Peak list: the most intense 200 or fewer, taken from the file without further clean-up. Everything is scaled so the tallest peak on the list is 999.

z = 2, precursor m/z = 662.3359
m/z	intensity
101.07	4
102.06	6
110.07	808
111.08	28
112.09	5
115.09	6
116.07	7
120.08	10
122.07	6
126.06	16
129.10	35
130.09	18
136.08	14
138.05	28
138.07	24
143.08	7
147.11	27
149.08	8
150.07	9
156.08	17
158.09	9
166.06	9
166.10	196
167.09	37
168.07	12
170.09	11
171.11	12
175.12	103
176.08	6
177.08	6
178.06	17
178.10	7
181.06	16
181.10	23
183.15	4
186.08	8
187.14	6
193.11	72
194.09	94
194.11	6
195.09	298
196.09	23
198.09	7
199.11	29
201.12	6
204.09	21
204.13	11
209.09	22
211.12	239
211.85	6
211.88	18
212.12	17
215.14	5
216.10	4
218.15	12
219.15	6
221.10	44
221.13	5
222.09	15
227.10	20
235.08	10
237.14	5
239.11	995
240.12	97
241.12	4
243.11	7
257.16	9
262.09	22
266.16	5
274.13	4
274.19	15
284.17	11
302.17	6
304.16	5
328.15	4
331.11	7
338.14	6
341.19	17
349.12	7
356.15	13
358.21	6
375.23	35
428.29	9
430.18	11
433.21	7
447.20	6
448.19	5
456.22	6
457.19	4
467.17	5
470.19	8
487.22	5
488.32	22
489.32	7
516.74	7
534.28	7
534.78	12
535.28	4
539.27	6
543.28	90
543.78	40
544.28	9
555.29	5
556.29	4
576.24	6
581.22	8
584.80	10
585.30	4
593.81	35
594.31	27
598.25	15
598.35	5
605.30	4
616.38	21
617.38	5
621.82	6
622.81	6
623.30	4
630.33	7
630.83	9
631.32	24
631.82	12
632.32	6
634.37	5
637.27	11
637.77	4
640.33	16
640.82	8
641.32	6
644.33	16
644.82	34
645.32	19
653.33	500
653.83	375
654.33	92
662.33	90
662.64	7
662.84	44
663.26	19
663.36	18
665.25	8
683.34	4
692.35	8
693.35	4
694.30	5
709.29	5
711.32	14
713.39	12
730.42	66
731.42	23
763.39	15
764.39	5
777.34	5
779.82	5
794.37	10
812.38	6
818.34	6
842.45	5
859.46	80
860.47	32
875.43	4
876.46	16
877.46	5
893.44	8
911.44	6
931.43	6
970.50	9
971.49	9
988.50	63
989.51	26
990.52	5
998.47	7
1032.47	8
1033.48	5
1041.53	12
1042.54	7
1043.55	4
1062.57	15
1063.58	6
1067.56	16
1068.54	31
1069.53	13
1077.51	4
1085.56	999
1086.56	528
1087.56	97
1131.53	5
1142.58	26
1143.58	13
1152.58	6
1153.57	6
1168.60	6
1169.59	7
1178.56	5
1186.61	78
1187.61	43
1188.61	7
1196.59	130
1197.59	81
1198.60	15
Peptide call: HTPEENQLTVR (prob. 99%)
Chemical formula: C55H90N18O20
Share of listed intensity explained: 74%
Cleavages seen: 10 of 10
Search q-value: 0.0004
Peptide ends: one end was not made by the enzyme
Residues whose order the peaks leave open: none
What each peak is: 1085.56 [y9] | 239.11 [b2] | 110.07 [immonium H] | 1086.56 [y9 isotope] | 653.33 [p-H2O²⁺] | 653.83 [p-H2O²⁺ isotope] | 211.12 [a2] | 175.12 [y1] | 1087.56 [y9 2nd isotope] | 240.12 [b2 isotope] | 654.33 [p-H2O²⁺ 2nd isotope] | 662.33 [p²⁺] | 543.28 [y9²⁺] | 859.46 [y7] | 1186.61 [y10] | 730.42 [y6] | 988.50 [y8] | 221.10 [b2-H2O] | 662.84 [p²⁺ isotope] | 1187.61 [y10 isotope] | 543.78 [y9²⁺ isotope] | 375.23 [y3] | 593.81 [y10²⁺] | 860.47 [y7 isotope] | 199.11 [internal TP] | 111.08 [immonium H isotope] | 594.31 [y10²⁺ isotope] | 989.51 [y8 isotope] | 181.10 [internal TP-H2O] | 731.42 [y6 isotope] | 488.32 [y4] | 209.09 [internal PE-H2O] | 616.38 [y5] | 227.10 [internal PE] | 212.12 [a2 isotope] | 274.19 [y2] | 598.25 [internal PEENQ] | 356.15 [internal PEE] | 713.39 [y6-NH3] | 171.11 [internal TP-CO] | 534.78 [y9-NH3²⁺] | 584.80 [y10-H2O²⁺] | 158.09 [y1-NH3] | 971.49 [y8-NH3] | 970.50 [y8-H2O] | 257.16 [y2-NH3] | 544.28 [y9²⁺ 2nd isotope] | 1032.47 [b9-H2O] | 470.19 [internal PEEN] | 1188.61 [y10 2nd isotope] | 534.28 [y9-H2O²⁺] | 243.11 [internal NQ] | 489.32 [y4 isotope] | 1169.59 [y10-NH3] | 516.74 [b9-H2O²⁺] | 818.34 [b7-H2O] | 931.43 [b8-H2O] | 201.12 [internal TV] | 358.21 [y3-NH3] | 102.06 [immonium E] | 187.14 [internal LT-CO] | 1168.60 [y10-H2O] | 576.24 [b5-H2O] | 338.14 [internal PEE-H2O] | 447.20 [b4-H2O] | 215.14 [internal LT] | 112.09 [immonium R-NH3] | 617.38 [y5 isotope] | 101.07 [immonium Q] | 535.28 [y9-NH3²⁺ isotope] | 328.15 [internal TPE] | 585.30 [y10-H2O²⁺ isotope] | 241.12 [b2 2nd isotope]

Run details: Source species: Saccharomyces cerevisiae. The study asks how glucose availability, via the Ras-cAMP-PKA pathway, regulates histone H3K4 trimethylation through phosphorylation of the demethylase Jhd2 by the PKA subunit Tpk2. Affinity purification-mass spectrometry of tagged Jhd2 and Tpk2 from yeast was used to find interacting proteins and to map Jhd2 phosphorylation sites (S321, S340). Yeast grown in YPD to OD600 1.0; bead-beater lysis; anti-FLAG or IgG bead pull-down of tagged bait; on-bead reduction, alkylation, trypsin digestion; C18 desalting; nanoLC (PepMap C18, 70 min gradient) on Q Exactive HF, DDA; Proteome Discoverer search with phosphosites. Conditions of this sample: material: affinity-purified protein complexes from cell lysate; medium: YPD rich medium; time: grown to OD600 1.0; extract: anti-FLAG or IgG bead affinity purification, on-bead trypsin digest. Proteins were subjected to digestion with trypsin. These are HCD spectra acquired on Q Exactive HF.